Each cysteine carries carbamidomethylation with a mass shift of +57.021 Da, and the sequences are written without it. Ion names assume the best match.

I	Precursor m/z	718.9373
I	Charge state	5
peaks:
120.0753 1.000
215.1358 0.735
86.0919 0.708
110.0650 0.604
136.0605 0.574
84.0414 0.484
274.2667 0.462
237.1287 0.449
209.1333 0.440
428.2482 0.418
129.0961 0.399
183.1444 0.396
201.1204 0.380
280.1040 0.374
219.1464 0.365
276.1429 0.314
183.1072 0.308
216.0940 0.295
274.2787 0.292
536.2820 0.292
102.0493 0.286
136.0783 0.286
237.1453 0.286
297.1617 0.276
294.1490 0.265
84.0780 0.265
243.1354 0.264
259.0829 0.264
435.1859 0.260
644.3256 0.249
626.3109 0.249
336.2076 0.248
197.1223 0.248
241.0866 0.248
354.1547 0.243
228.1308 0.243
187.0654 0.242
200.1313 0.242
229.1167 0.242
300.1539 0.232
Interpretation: no confident match
Measured neutral mass: 3589.650 Da

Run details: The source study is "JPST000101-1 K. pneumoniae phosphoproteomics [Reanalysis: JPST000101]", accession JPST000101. The sample was sourced from Klebsiella pneumoniae. Sample conditions: extract: phosphopeptide enrichment. The protease used was trypsin. The instrument used was TripleTOF 5600.